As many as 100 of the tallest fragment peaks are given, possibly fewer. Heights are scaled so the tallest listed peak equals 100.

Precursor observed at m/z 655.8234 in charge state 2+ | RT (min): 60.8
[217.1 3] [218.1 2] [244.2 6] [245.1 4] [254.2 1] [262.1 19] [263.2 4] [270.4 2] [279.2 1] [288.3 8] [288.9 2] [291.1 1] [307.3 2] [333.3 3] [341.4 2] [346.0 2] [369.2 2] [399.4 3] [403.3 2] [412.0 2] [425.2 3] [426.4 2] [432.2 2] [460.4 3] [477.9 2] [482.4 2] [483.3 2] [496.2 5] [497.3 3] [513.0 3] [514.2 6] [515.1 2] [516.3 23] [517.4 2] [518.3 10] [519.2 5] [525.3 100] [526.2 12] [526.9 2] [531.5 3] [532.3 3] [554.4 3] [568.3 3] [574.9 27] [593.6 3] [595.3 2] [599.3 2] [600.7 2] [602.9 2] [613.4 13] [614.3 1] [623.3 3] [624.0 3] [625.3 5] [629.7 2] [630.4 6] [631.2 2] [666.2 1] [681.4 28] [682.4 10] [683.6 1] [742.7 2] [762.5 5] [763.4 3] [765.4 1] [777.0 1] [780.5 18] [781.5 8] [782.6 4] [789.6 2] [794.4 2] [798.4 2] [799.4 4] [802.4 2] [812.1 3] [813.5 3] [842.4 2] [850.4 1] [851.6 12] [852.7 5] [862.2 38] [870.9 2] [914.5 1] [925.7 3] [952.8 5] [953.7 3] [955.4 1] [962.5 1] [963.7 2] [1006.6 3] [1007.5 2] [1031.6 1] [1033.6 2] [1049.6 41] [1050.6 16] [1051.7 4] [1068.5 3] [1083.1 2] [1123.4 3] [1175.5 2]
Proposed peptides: {"FNPTAVYDN[+0.9840]LR": "98%"}
Modified residues: deamidation on N9
Chemical formula: C59H87N15O19
Calculated mass: 1309.6303 Da
Precursor mass error: +1.5 ppm
Cleavages seen: 7 of 10
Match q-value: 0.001
Protein match: Lysozyme like 4 (LYZL4, A0A8D1GZ77)
Position in protein: 57-67
Species: Sus scrofa
Order not fixed by the main ion series: F1-N2, P3-T4, L10-R11
Labelled peaks: 525.3 (y9^2) | 1049.6 (y9) | 681.4 (y5) | 516.3 (y9-H2O^2) | 262.1 (b2) | 780.5 (y6) | 1050.6 (y9 M+1) | 613.4 (b6-NH3) | 851.6 (y7) | 518.3 (y4) | 682.4 (y5 M+1) | 781.5 (y6 M+1) | 288.3 (y2) | 630.4 (b6) | 244.2 (b2-H2O) | 852.7 (y7 M+1) | 762.5 (y6-H2O) | 519.2 (y4 M+1) | 460.4 (b4) | 1006.6 (b9-NH3) | 403.3 (y3) | 631.2 (b6 M+1) | 614.3 (b6-NH3 M+1)

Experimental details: This one is from Sus scrofa domesticus. Experimental condition: strain: Pietrain; material: epididymal spermatozoa; health: mature fertile; fraction: gel band 18; extract: SDS extraction, SDS-PAGE in-gel tryptic digest. Digestion enzyme: trypsin. Instrument and fragmentation method: LTQ Orbitrap Velos, CID. Fragments were measured at unit resolution, so match them within 0.5 m/z.